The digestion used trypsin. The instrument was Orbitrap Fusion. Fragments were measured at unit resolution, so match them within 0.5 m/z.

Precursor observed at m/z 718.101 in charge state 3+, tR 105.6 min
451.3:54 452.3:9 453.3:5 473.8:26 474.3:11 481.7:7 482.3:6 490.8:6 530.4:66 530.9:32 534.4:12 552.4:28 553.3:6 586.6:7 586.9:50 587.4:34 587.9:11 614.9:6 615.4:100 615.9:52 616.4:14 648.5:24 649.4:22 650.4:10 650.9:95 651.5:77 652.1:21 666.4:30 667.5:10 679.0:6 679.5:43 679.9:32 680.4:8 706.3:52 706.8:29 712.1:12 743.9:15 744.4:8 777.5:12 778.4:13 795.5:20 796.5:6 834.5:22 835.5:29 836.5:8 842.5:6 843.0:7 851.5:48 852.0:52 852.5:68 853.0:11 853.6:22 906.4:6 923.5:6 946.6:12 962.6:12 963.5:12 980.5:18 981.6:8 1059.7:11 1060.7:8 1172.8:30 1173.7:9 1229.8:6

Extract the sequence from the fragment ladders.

Converting the precursor at m/z 718.101 (3+) to neutral mass gives 2151.281 Da.

y ions in order from the C-terminus, measured from water plus a proton (19.018):
y1 451.3: +432.3 = K(+304.21)
y2 552.4: +101.1 = T
y3 666.4: +114.0 = N
y4 795.5: +129.1 = E
y5 852.5: +57.0 = G
y6 923.5: +71.0 = A
y7 980.5: +57.0 = G
From the last y ion to the intact peptide (MH+): 1171.8 = a stretch of undetermined residues

Beginning at a proton (1.007), read the b ions from the N-terminus:
b(n) 946.6: +945.6 = a stretch of undetermined residues
b(n) 1059.7: +113.1 = L/I
b(n) 1172.8: +113.1 = L/I
b(n) 1229.8: +57.0 = G

What the steps support is [945.6]LLGAGENTK[+304.2071]; they leave the rest open. Mass does not tell L from I, so L stands for either.

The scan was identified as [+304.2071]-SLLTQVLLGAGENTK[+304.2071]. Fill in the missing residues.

The gap of 945.6 is [+304.2071]-SLLTQV, calculated 945.582.
The peptide's calculated mass is 2151.276 Da.

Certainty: 0.99
Annotation:
- y(1), 451.3
- y(2), 552.4
- y(3), 666.4
- y(4), 795.5
- y(5), 852.5
- y(6), 923.5
- y(7), 980.5
- y(7)^2, 490.8
- b(6), 946.6
- b(7), 1059.7
- b(7)^2, 530.4
- b(8), 1172.8
- b(8)^2, 586.9
- b(9), 1229.8
- b(9)^2, 615.4
- b(10)^2, 650.9
- b(11)^2, 679.5
- b(12)^2, 743.9
- b(14)^2, 851.5
- y(2)-18, 534.4
- y(3)-18, 648.5
- y(4)-18, 777.5
- y(4)-17, 778.4
- y(5)-18, 834.5
- y(5)-17, 835.5
- y(6)-17, 906.4
- y(7)-18, 962.6
- y(7)-17, 963.5
- y(7)-18^2, 481.7
- b(14)-18^2, 842.5
- parent-18^3, 712.1
- y(1)+i, 452.3
- y(2)+i, 553.3
- y(3)+i, 667.5
- y(4)+i, 796.5
- y(5)-17+i, 836.5
- y(7)+i, 981.6
- b(7)+i, 1060.7
- b(8)+i, 1173.7